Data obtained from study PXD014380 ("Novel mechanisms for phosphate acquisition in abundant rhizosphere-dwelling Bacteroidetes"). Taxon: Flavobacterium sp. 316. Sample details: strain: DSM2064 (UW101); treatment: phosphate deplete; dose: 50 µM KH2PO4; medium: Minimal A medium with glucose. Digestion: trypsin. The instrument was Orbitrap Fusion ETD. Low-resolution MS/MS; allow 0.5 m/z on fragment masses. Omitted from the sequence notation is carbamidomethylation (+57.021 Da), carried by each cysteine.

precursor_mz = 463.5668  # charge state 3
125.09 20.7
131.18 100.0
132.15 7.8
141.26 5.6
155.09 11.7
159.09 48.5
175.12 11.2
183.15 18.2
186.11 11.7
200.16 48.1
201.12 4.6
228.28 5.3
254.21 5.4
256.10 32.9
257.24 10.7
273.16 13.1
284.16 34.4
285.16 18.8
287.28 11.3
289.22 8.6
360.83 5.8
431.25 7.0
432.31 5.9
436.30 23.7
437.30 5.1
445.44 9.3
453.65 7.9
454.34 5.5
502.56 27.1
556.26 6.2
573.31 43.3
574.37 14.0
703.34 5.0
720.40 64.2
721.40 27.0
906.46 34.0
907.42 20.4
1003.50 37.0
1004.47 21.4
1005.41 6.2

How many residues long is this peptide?
Length: 11 residues.

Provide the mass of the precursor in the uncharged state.
The expression (m/z − 1.00728) × 3 evaluates to 1387.679 Da.

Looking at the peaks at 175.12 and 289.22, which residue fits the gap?
The residue matching the gap of 114.10 is asparagine (N), residue mass 114.04.

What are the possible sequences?
SANLPWFHFNR
Confidence in the match: 99%

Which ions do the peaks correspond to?
- 131.18: a2
- 720.40: y5
- 573.31: y4
- 1003.50: y7
- 906.46: y6
- 256.10: b3-NH3
- 502.56: y7(2+)
- 721.40: y5 M+1
- 436.30: y3
- 1004.47: y7 M+1
- 907.42: y6 M+1
- 574.37: y4 M+1
- 273.16: b3
- 287.28: y4(2+)
- 175.12: y1
- 445.44: y6-NH3(2+)
- 289.22: y2
- 453.65: y6(2+)
- 556.26: y4-NH3
- 360.83: y5(2+)
- 437.30: y3 M+1
- 703.34: y5-NH3

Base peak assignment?
m/z 131.18 is labelled a2, which refers to the first 2 residues (SA), charge 1+, minus CO.

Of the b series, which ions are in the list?
b3.

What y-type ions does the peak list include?
y1, y2, y3, y4, y5, y6 and y7.